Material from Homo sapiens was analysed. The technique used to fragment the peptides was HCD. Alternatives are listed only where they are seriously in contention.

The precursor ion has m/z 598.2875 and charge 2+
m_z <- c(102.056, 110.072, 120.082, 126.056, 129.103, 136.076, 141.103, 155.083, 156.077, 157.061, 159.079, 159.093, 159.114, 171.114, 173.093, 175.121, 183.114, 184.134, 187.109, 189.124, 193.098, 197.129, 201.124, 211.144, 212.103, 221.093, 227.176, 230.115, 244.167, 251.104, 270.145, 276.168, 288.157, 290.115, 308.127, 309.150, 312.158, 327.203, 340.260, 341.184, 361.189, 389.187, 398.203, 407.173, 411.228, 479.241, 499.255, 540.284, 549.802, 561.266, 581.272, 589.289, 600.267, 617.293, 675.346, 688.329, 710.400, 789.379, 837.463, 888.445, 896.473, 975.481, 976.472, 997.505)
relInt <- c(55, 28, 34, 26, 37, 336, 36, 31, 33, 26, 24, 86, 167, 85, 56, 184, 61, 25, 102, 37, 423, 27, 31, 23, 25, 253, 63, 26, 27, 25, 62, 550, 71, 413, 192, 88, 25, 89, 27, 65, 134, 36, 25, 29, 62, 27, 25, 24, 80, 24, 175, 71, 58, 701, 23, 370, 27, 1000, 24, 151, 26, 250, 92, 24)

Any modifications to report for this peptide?
No.

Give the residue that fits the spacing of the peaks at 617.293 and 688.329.
The gap comes to 71.036. The residue that fits is alanine (A), residue mass 71.037.

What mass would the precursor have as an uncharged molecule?
The value is 1194.560 Da, the product of (m/z − 1.00728) and 2.

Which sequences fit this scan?
GYSVTAPEDTR (almost certain, 99%)

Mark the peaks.
y1 175.121
y2 276.168
y5 617.293
y5^2 309.150
y6 688.329
y7 789.379
y8 888.445
y9 975.481
b2 221.093
b3 308.127
y5-NH3 600.267
y9-H2O^2 479.241
b3-H2O 290.115
b4-H2O 389.187
b6-H2O 561.266
a2 193.098
internal TA-H2O 155.083
internal SV-CO 159.114
internal TA 173.093
internal VT-H2O 183.114
internal SV 187.109
internal VT 201.124
internal YS 251.104
internal TAP 270.145
internal SVT 288.157
imm. E 102.056
imm. Y 136.076

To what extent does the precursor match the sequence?
Expected m/z 598.2831; deviation +7.3 ppm.

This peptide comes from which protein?
Phosphomannomutase 2 (PMM2, O15305), residues 228 to 238.